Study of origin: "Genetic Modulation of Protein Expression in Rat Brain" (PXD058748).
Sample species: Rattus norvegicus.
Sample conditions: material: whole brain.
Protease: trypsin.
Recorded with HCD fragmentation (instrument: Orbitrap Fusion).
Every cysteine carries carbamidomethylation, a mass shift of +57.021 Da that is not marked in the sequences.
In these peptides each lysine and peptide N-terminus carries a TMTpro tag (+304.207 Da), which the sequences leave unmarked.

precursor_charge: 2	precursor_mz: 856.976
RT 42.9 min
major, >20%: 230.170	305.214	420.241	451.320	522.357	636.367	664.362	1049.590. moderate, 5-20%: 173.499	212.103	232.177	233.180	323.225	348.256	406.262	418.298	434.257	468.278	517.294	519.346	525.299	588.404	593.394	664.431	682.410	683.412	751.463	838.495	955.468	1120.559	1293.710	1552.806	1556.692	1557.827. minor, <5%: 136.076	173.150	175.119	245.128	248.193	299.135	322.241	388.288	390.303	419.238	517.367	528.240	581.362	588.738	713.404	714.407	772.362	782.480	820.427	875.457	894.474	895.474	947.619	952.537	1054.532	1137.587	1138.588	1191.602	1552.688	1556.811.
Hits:
#1 DPFPNSSAAAK (prob. 0.99)
Mods: only the fixed ones | Monoisotopic mass: 1711.9390 Da | Share of listed intensity explained: 61% | Source protein: Disintegrin and metalloproteinase domain-containing protein 17 (Adam17, Q9Z1K9) | Location: 783-793 | Precursor neutral mass: 1711.937 Da
Peak identities: int PN 212.103, int PF 245.128, int PNS 299.135, tag ion 305.214, b1 420.241, y1 451.320, b2 517.294, y2 522.357, y8^2 525.299, int PNSSAA 528.240, y3 593.394, a3 636.367, b3 664.362, y4 664.431, y5 751.463, y6 838.495, b5 875.457, y7 952.537, y8 1049.590, b8 1120.559, b9 1191.602, y10 1293.710